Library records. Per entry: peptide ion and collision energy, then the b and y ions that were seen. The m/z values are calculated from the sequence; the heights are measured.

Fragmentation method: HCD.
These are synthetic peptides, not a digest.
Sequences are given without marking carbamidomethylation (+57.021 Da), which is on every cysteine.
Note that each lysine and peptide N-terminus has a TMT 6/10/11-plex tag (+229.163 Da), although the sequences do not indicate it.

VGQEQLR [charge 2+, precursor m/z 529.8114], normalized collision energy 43
175.1190 999 y1
288.2030 90 y2
329.2386 310 b1
386.2601 250 b2
416.2616 290 y3
514.3187 509 b3
545.3042 50 y4
643.3613 549 b4
673.3628 40 y5
730.3842 440 y6
771.4199 390 b5

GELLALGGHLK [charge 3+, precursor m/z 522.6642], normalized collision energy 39
287.1917 20 b1
313.7130 500 y3^2
342.2237 140 y4^2
370.7345 240 y5^2
376.2757 959 y1
416.2343 230 b2
427.2765 110 y6^2
462.7950 40 y7^2
489.3598 999 y2
519.3371 10 y8^2
529.3184 569 b3
539.3163 100 b9^2
595.8584 20 b10^2
626.4187 110 y3
642.4024 599 b4
683.4402 90 y4
713.4395 659 b5
740.4617 300 y5
826.5236 110 b6
853.5457 60 y6
883.5450 120 b7
924.5828 40 y7
940.5665 230 b8

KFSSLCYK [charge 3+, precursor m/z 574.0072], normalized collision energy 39
294.2177 430 b1^2
350.1885 60 y3^2
367.7519 290 b2^2
376.2757 879 y1
411.2679 589 b3^2
454.7839 999 b4^2
511.3260 430 b5^2
539.3391 769 y2
587.4281 200 b1
591.3413 709 b6^2
672.8729 90 b7^2
699.3697 809 y3
734.4965 50 b2
812.4538 210 y4
821.5286 80 b3
899.4858 180 y5
908.5605 120 b4
986.5178 140 y6
1021.6447 100 b5
1133.5863 170 y7
1181.6753 70 b6

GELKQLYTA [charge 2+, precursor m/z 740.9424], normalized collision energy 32
191.1026 40 y2
287.1917 30 b1
354.1660 10 y3
416.2343 110 b2
443.7917 100 b4^2
507.8210 370 b5^2
529.3184 60 b3
564.3631 829 b6^2
645.8947 999 b7^2
696.4186 519 b8^2
886.5762 30 b4
952.5665 40 y6
1014.6348 30 b5
1065.6505 40 y7
1127.7189 20 b6
1194.6931 10 y8